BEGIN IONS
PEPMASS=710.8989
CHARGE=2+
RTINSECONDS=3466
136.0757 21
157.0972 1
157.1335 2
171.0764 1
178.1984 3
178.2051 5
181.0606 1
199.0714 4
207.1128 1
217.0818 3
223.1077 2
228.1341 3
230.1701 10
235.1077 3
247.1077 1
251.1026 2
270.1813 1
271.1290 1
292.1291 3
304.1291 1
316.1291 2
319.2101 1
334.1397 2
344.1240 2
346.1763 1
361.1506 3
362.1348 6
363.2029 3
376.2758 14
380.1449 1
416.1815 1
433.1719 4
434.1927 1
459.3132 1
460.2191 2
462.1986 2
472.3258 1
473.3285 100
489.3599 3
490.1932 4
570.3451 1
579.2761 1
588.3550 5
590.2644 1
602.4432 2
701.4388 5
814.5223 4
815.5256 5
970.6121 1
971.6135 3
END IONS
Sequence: ESYAGVILDPK[TMT6plex]
P(correct): 99%
Calculated mass: 1419.7812 Da; Mass error: +1.4 ppm; Intensity explained: 80%; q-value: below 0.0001; Protein: Complement C5 (C5, P06684); Organism: Mus musculus; Residues the ladder does not order: E1-S2, G5-V6
Annotated peaks:
376.2758	y1
473.3285	y2
588.3550	y3
701.4388	y4
814.5223	y5
970.6121	y7
217.0818	b2
380.1449	b3
570.3451	y3-18
199.0714	b2-18
362.1348	b3-18
433.1719	b4-18
490.1932	b5-18
157.0972	internal GV
207.1128	internal YA-28
223.1077	internal SY-28
228.1341	internal AGV
235.1077	internal YA
251.1026	internal SY
270.1813	internal GVI
292.1291	internal YAG
136.0757	imm(Y)
230.1701	whole tag

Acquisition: The material is from Mus musculus. Sample details: run type: fraction series; material: liver; genotype: Hlcs floxed; time: 24 h fasted; tmt mix: eGFP-injected control and iCre-injected Hlcs liver knockout; fraction: 20. Peptides were produced with trypsin as the protease. Spectra were acquired by HCD fragmentation; the instrument was Orbitrap Fusion Lumos.